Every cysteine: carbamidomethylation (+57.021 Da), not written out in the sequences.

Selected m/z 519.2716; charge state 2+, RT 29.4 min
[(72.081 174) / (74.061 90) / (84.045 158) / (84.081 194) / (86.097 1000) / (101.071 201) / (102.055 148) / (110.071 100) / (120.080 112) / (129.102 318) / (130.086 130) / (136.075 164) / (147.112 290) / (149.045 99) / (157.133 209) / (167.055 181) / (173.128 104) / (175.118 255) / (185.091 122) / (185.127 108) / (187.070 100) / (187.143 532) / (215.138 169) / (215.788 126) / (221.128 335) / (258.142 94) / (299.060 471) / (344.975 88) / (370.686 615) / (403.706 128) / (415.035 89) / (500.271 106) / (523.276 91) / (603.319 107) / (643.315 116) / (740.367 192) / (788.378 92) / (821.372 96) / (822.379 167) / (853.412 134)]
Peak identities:
175.118,y1 +R
603.319,y5
853.412,y7 +SY
185.127,b2 +AL
157.133,a2
74.061,imm(T)
84.045,imm(Q-NH3)
86.097,imm(L/I)
101.071,imm(Q)
136.075,imm(Y)
Proposed sequence: ALSYTAQQR
Reliability: 0.90
PTMs: none; Precursor mass error: -1.5 ppm; Explained intensity: 30%; Cleavages seen: 3 of 8; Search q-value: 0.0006; Order not fixed by the main ion series: A1-L2, S3-Y4, T5-Q8

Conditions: Cleaved with trypsin. Fragmentation was carried out by HCD, with Q Exactive HF-X as the instrument.